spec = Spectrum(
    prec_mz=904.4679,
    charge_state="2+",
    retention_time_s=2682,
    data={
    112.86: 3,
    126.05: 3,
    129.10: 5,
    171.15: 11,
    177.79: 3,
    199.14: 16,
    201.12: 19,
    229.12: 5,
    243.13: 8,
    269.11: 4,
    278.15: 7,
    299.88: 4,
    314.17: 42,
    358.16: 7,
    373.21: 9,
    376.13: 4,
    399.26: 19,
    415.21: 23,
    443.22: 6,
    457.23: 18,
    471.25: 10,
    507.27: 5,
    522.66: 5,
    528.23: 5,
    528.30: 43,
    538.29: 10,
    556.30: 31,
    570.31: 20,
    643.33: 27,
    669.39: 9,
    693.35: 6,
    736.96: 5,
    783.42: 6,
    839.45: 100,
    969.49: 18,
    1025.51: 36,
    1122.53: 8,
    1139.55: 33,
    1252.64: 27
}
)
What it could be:
1. VVDIELNGEPVDLHMK [0.99]
Molecular formula: C79H130N20O26S
Calculated mass: 1806.9186 Da
Mass error: +1.5 ppm
Intensity explained: 83%
Protein's organism: Homo sapiens
Neutral mass: 1806.921 Da
Order not shown by the fragments: I4-E5, G8-E9, P10-V11, M15-K16
Annotation:
- 129.10: y1-H2O+
- 171.15: a2+
- 199.14: b2+
- 201.12: int. DI-CO
- 229.12: int. DI
- 243.13: int. IE
- 269.11: int. HM
- 278.15: y2+
- 314.17: b3+
- 358.16: int. DIE
- 415.21: y3+
- 457.23: int. VDIE
- 528.30: y4+
- 538.29: b5-H2O+
- 556.30: b5+
- 643.33: y5+
- 669.39: b6+
- 783.42: b7+
- 839.45: y7+
- 969.49: b9+
- 1025.51: y9+
- 1122.53: y10-NH3+
- 1139.55: y10+
- 1252.64: y11+

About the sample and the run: In terms of species, the sample is from Homo sapiens. Peptides were produced with trypsin as the protease. The fragments were produced by HCD.